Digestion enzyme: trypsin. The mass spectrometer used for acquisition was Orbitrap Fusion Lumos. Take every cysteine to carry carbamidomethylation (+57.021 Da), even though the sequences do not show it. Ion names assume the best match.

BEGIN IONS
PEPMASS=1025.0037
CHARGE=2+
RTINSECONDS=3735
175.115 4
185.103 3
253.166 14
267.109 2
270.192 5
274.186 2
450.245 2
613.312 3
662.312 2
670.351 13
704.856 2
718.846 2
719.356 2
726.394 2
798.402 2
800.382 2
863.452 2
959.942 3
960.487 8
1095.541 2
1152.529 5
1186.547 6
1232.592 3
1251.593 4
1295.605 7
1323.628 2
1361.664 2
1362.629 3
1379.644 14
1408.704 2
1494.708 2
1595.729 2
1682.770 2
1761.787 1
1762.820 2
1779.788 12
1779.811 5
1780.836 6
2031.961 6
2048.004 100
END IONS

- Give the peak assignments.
  253.166: b2-NH3, 1379.644: y10, 670.351: b6, 1186.547: b10, 270.192: b2, 1779.811: y14, 1152.529: y8, 1251.593: y9, 613.312: y4, 1362.629: y10-NH3, 959.942: y15-NH3^2, 718.846: b12^2, 863.452: y6, 662.312: b11^2, 1682.770: y13, 726.394: y5, 800.382: b13^2, 1323.628: b11, 450.245: y3, 1494.708: y11, 1595.729: y12, 1762.820: y14-NH3, 1361.664: y10-H2O, 798.402: b7, 1761.787: y14-H2O

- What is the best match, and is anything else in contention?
  IRPSTN(+0.98)QVECHLYFQR
Reliability: confident, 99%
Other possibilities: none in contention